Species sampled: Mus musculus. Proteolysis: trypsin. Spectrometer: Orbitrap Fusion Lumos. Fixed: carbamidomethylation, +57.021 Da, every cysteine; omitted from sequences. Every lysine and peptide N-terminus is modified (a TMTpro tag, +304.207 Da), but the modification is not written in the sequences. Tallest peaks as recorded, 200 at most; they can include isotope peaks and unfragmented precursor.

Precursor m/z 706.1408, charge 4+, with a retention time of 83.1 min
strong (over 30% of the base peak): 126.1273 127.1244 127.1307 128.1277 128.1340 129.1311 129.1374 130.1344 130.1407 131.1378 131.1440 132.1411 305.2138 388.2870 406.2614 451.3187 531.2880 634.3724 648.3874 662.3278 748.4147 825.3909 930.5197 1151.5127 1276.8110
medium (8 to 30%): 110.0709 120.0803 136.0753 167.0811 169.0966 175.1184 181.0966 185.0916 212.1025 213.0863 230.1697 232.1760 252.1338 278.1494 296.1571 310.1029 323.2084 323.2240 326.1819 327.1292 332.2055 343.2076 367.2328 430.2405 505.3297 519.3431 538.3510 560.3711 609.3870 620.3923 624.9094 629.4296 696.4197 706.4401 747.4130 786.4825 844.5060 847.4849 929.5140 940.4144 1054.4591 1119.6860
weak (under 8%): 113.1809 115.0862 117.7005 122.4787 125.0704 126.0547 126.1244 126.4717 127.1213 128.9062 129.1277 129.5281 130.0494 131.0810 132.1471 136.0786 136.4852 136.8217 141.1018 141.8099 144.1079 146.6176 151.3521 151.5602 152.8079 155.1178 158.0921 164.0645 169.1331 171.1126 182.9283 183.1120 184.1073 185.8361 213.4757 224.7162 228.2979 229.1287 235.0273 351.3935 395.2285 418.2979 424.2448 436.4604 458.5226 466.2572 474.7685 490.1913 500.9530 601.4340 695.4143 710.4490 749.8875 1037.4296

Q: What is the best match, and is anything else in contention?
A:
* TLEPVKPPTVPNDYMTSPAR, probability 99%

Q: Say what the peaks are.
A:
126.1244: reporter ion
126.1273: reporter ion
127.1213: reporter ion
127.1244: reporter ion
127.1307: reporter ion
128.1277: reporter ion
128.1340: reporter ion
129.1277: reporter ion
129.1311: reporter ion
129.1374: reporter ion
130.1344: reporter ion
130.1407: reporter ion
131.1378: reporter ion
131.1440: reporter ion
132.1411: reporter ion
132.1471: reporter ion
136.0753: Y immonium
158.0921: y1-NH3
175.1184: y1
229.1287: y2-NH3
278.1494: int(PPT-H2O)
296.1571: int(PPT)
305.2138: tag ion
326.1819: y3-NH3
327.1292: int(PND)
343.2076: y3
395.2285: int(PPTV)
406.2614: b1
430.2405: y4
490.1913: int(PNDY)
519.3431: b2
531.2880: y5
620.3923: a3
629.4296: int(PVK)
648.3874: b3
662.3278: y6
786.4825: b9(2+)
825.3909: y7
844.5060: b5
940.4144: y8
1037.4296: y9-NH3
1054.4591: y9
1151.5127: y10
1276.8110: b6

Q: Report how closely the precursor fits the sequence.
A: The error is 0.0 ppm relative to the theoretical m/z of 706.1408.

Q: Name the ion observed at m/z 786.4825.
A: The signal at m/z 786.4825 is annotated b9(2+): the first 9 residues (TLEPVKPPT), charge 2+.

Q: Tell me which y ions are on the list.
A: y1, y3, y4, y5, y6, y7, y8, y9 and y10.